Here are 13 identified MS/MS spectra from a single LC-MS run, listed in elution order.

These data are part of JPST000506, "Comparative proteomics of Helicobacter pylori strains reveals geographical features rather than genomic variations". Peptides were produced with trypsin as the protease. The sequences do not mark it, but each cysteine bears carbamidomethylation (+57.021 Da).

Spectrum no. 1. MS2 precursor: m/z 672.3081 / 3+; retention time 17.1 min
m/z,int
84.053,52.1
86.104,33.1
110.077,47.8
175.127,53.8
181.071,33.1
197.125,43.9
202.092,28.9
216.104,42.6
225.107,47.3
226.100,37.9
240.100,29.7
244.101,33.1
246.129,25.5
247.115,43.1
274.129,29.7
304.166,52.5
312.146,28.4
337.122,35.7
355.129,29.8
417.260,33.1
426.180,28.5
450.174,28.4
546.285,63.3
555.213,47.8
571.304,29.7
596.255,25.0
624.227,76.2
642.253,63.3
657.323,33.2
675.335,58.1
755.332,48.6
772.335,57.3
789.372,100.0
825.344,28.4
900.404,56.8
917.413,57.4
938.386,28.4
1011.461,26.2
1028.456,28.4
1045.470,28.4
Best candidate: SHSNESLSQQQNEEIER
Confidence: confident
Runners-up: n/a
Assignments: y2 304.166, y4 546.285, y5 675.335, y6 789.372, y8 1045.470, b4 426.180, b5 555.213, b6 642.253, b7 755.332, y5-H2O 657.323, y6-NH3 772.335, y7-NH3 900.404, y8-NH3 1028.456, b6-H2O 624.227, b8-NH3 825.344

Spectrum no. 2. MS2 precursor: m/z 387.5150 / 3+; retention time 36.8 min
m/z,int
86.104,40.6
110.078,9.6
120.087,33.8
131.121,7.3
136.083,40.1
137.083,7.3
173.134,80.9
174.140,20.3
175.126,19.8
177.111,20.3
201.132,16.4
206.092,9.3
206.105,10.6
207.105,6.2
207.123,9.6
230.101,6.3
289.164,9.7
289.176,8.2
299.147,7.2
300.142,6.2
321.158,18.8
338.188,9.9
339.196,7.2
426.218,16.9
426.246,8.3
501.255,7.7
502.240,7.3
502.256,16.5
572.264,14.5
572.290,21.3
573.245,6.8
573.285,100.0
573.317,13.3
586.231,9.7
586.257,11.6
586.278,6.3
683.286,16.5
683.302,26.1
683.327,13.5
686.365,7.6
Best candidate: GFLCPCHGGR
Confidence: fairly confident
Runners-up: n/a
Assignments: y3 289.164, y4 426.218, y5 586.257, y6 683.302

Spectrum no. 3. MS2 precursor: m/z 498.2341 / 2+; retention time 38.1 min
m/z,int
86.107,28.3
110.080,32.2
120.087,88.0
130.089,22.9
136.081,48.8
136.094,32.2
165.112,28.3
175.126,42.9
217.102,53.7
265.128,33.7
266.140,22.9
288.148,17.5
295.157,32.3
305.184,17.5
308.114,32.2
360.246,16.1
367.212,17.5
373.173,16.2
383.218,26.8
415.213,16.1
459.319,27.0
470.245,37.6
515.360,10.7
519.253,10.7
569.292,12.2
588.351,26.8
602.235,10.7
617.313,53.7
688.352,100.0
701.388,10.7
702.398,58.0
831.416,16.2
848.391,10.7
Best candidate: FCAFSAHR
Confidence: confident
Runners-up: n/a
Assignments: y3 383.218, y4 470.245, y5 617.313, y6 688.352, y7 848.391, y2-NH3 295.157

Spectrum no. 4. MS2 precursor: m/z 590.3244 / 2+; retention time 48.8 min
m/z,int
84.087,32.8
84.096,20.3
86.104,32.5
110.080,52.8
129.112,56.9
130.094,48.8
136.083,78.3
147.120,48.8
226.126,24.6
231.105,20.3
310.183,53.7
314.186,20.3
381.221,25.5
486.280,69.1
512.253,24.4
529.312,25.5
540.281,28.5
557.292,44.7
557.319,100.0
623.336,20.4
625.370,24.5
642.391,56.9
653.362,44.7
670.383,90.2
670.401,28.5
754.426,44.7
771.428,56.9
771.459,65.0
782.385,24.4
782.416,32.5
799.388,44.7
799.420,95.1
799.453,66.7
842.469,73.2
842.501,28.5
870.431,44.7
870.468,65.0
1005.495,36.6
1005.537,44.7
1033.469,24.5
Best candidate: RVTEALEAYK
Confidence: fairly confident
Runners-up: n/a
Assignments: y3 381.221, y5 623.336, b5 557.292, b6 670.383, b7 799.420, b8 870.468, y9-H2O 1005.537, b5-NH3 540.281, b6-NH3 653.362, b7-NH3 782.416, a1 129.112, a6 642.391, a7 771.428, a8 842.469

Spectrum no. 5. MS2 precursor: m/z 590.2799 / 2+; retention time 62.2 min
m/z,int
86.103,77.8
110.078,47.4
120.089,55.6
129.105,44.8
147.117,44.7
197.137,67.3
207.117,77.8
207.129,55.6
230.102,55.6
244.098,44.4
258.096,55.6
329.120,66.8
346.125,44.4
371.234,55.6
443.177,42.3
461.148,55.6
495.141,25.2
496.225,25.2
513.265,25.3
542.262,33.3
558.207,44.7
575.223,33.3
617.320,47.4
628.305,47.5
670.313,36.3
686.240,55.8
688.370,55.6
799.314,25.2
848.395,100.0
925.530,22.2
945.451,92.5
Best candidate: SFPCANDQIK
Confidence: fairly confident
Runners-up: n/a
Assignments: y5 617.320, y6 688.370, y7 848.395, y8 945.451, y3-NH3 371.234, int. CAND 461.148

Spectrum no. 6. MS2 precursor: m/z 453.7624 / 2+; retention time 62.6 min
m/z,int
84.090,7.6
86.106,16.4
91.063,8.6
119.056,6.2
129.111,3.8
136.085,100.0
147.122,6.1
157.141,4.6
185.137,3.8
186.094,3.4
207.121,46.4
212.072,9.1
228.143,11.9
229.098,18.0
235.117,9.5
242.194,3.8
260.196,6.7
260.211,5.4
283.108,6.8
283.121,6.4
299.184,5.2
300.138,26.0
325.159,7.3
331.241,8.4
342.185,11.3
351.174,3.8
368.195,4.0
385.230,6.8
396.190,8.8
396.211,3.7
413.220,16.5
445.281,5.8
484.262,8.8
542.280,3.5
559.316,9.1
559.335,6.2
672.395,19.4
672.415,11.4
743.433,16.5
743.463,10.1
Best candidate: YAINNALK
Confidence: fairly confident
Runners-up: n/a
Assignments: y2 260.196, y3 331.241, y4 445.281, y5 559.316, y6 672.395, y7 743.433, y5-NH3 542.280

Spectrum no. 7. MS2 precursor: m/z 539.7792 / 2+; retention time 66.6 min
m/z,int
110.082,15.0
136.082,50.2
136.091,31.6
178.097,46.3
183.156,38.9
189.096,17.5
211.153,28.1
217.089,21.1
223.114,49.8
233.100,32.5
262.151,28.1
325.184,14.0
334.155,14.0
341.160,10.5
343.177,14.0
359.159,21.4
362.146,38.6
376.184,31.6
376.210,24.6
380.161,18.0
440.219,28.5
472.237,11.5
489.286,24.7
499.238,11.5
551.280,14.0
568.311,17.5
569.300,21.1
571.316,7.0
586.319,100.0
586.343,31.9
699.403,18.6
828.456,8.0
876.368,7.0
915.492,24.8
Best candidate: YSEIPLNDK
Confidence: confident
Runners-up: n/a
Assignments: y3 376.184, y5 586.319, y6 699.403, y7 828.456, y8 915.492, y3-NH3 359.159, y4-NH3 472.237, y5-H2O 568.311, y5-NH3 569.300, int. PLND 440.219

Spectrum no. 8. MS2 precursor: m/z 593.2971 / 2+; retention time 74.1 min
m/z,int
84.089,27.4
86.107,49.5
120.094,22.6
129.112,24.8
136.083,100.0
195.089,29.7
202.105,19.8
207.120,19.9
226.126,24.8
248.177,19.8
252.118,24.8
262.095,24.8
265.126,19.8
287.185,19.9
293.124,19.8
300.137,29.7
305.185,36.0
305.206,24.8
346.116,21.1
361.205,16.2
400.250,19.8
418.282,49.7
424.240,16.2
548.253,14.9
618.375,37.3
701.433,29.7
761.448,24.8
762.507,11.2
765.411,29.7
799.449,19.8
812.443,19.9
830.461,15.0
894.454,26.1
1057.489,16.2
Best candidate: GAYEM[Oxidation]SLIGTK
Confidence: fairly confident
Runners-up: n/a
Assignments: y3 305.185, y6 618.375, y7 765.411, y8 894.454, y4-H2O 400.250, y8-CH4SO 830.461

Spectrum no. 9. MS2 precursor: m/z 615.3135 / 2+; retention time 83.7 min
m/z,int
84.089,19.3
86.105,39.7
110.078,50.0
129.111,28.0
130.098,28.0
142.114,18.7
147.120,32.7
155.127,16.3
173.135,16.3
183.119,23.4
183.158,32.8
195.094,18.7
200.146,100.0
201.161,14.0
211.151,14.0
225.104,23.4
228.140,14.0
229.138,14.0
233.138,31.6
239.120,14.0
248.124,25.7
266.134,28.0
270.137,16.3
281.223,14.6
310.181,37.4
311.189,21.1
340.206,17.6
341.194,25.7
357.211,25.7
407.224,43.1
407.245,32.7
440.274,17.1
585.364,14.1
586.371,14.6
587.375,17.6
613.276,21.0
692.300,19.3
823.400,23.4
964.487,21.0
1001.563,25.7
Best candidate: AGHSLEDLPYK
Confidence: fairly confident
Runners-up: n/a
Assignments: y2 310.181, y3 407.224, y8 964.487, b8 823.400, b7-H2O 692.300

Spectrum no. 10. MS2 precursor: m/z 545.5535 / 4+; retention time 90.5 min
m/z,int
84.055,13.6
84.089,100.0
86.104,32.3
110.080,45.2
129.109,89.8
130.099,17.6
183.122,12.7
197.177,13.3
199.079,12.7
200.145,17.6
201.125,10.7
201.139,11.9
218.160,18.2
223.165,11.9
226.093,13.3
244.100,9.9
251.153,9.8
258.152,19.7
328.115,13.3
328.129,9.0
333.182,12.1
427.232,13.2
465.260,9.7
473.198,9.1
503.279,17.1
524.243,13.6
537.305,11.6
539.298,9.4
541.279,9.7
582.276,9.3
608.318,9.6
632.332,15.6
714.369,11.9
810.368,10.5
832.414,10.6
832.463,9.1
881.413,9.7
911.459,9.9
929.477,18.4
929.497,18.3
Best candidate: KIDTANAHLSAKPSIENLEK
Confidence: fairly confident
Runners-up: n/a
Assignments: y4 503.279, y5 632.332, y8 929.497, y8 2+ 465.260, y17 3+ 608.318, b7 714.369

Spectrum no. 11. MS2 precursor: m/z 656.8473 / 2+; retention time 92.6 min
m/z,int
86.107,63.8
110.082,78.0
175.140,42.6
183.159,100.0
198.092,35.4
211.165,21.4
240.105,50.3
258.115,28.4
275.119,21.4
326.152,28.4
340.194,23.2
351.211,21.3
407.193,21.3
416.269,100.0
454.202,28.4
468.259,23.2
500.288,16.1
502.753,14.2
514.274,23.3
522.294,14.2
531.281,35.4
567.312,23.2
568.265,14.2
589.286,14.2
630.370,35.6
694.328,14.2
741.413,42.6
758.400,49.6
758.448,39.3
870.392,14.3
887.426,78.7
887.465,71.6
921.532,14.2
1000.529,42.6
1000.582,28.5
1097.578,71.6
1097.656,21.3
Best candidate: GSAPIEQVDLQR
Confidence: fairly confident
Runners-up: n/a
Assignments: y4 531.281, y6 758.400, y8 1000.529, y9 1097.578

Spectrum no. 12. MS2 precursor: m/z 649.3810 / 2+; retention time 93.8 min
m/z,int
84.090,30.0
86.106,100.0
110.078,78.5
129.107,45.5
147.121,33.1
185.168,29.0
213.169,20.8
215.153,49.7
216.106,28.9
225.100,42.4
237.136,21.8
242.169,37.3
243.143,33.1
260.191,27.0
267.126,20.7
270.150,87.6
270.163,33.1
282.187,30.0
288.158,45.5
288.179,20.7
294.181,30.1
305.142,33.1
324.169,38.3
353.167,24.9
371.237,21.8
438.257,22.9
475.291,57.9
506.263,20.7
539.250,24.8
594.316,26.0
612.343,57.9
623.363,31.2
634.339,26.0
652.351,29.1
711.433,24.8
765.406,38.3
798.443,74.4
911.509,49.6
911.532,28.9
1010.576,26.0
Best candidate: SSLVLSVHSQIK
Confidence: fairly confident
Runners-up: n/a
Assignments: y4 475.291, y5 612.343, y7 798.443, y8 911.532, b3 288.158, b3-H2O 270.150, int. SVH 324.169

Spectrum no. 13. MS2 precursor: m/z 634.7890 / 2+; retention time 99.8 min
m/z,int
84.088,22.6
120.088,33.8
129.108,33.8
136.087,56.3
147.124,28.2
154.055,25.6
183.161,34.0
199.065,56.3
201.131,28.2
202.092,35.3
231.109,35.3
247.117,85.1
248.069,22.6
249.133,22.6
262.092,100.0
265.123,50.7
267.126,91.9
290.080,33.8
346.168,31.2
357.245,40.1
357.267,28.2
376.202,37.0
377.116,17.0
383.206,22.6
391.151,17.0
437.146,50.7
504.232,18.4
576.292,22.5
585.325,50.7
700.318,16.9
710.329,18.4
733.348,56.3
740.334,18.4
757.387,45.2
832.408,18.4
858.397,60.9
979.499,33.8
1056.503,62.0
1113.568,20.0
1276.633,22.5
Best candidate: CEFVSCEPLK
Confidence: fairly confident
Runners-up: n/a
Assignments: y3 357.245, y6 733.348, y7 832.408, y8 979.499, b2 290.080, b3 437.146